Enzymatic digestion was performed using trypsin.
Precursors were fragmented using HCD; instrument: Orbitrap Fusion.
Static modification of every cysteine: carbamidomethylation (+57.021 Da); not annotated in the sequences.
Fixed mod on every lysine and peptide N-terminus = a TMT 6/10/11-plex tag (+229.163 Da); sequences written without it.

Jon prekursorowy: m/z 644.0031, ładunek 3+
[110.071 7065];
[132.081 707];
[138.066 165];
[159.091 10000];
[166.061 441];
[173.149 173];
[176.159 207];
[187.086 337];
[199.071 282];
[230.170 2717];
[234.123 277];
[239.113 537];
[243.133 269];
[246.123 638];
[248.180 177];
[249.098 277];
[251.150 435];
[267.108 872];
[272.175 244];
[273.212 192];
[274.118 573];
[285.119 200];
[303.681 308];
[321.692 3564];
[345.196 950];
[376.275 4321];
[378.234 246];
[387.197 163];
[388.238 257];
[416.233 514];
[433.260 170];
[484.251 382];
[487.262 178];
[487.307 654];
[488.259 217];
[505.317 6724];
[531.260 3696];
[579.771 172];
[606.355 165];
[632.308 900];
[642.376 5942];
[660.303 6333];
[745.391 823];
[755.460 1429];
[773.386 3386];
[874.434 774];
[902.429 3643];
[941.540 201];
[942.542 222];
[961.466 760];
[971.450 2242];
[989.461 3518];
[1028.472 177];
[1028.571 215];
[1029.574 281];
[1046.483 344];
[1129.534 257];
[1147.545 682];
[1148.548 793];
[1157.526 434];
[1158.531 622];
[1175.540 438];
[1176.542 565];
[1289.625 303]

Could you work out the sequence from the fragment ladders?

Precursor record: m/z 644.0031 | charge 3+ | neutral mass 1928.987 Da.

The y ions, taken from the C-terminus, build up from water plus a proton (19.018):
y1 376.275: +357.257 = K(+229.16)
y2 505.317: +129.042 = E
y3 642.376: +137.059 = H
y4 755.460: +113.084 = L/I
y5 941.540: +186.080 = W
y6 1028.571: +87.031 = S
From: last y ion; to: whole peptide (MH+); difference: 901.42 = a gap of unknown composition

b series read N-terminus first; origin at a proton (1.007):
b1 345.196: +344.189 = D with the terminal +229.16
b2 416.233: +71.037 = A
b3 531.260: +115.027 = D
b4 660.303: +129.043 = E
b5 773.386: +113.083 = L/I
b6 902.429: +129.043 = E
b7 989.461: +87.032 = S
b8 1175.540: +186.079 = W

This spectrum was matched to DADELESWIHEK, which has a computed mass of 1928.989 Da. The masses do not tell L from I, so that choice is not read from the ladders.

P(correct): 99%
What each peak is: 159.091 = W immonium, 110.071 = H immonium, 505.317 = y2+, 660.303 = b4+, 642.376 = y3+, 376.275 = y1+, 531.260 = b3+, 902.429 = b6+, 321.692 = y3++, 989.461 = b7+, 773.386 = b5+, 230.170 = intact tag, 971.450 = b7-H2O+, 755.460 = y4+, 345.196 = b1+, 632.308 = a4+, 267.108 = internal HE, 745.391 = a5+, 1148.548 = a8+ isotope, 874.434 = a6+, 961.466 = a7+, 1147.545 = a8+, 487.307 = y2-H2O+, 246.123 = internal SW-CO, 1158.531 = b8-H2O+ isotope, 274.118 = internal SW, 1176.542 = b8+ isotope, 239.113 = internal HE-CO, 416.233 = b2+, 1175.540 = b8+, 251.150 = internal IH, 1157.526 = b8-H2O+, 249.098 = internal HE-H2O, 243.133 = internal EL, 388.238 = a2+, 378.234 = y4++, 942.542 = y5+ isotope, 1028.571 = y6+, 941.540 = y5+